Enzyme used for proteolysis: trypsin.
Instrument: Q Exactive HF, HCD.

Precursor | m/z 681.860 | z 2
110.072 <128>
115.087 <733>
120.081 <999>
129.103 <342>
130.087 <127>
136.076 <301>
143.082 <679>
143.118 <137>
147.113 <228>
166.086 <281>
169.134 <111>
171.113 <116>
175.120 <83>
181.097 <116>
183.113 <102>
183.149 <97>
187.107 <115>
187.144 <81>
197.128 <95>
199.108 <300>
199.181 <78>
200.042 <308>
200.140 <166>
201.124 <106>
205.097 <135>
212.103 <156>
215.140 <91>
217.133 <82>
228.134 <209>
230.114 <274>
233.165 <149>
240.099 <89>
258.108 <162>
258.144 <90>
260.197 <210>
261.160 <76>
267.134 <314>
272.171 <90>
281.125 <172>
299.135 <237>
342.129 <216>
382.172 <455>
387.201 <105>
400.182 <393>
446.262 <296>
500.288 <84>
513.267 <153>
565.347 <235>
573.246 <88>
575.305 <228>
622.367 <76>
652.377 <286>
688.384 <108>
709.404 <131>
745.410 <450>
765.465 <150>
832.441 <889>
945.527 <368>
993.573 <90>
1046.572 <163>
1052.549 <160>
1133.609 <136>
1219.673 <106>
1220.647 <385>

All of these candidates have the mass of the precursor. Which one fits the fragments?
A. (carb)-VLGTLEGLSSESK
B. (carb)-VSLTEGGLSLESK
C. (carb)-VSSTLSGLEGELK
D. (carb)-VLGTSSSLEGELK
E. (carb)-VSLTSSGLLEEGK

Answer: C
Counting the matched b and y ions gives 3 for A, 5 for B, 13 for C, 7 for D and 9 for E.

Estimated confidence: high
Fragment ions: 832.441 [y8] | 115.087 [a1] | 143.082 [b1] | 745.410 [y7] | 400.182 [b4-H2O] | 1220.647 [y12] | 945.527 [y9] | 129.103 [y1-H2O] | 446.262 [y4] | 230.114 [b2] | 299.135 [b3-H2O] | 147.113 [y1] | 575.305 [y5] | 260.197 [y2] | 1046.572 [y10] | 212.103 [b2-H2O] | 513.267 [b5-H2O] | 143.118 [internal-GL-CO] | 1133.609 [y11] | 130.087 [y1-NH3] | 171.113 [internal-GL] | 688.384 [y6] | 201.124 [internal-LS] | 183.113 [internal-LS-H2O] | 197.128 [internal-TL-H2O] | 215.140 [internal-TL] | 258.144 [internal-LSG] | 187.144 [internal-TL-CO]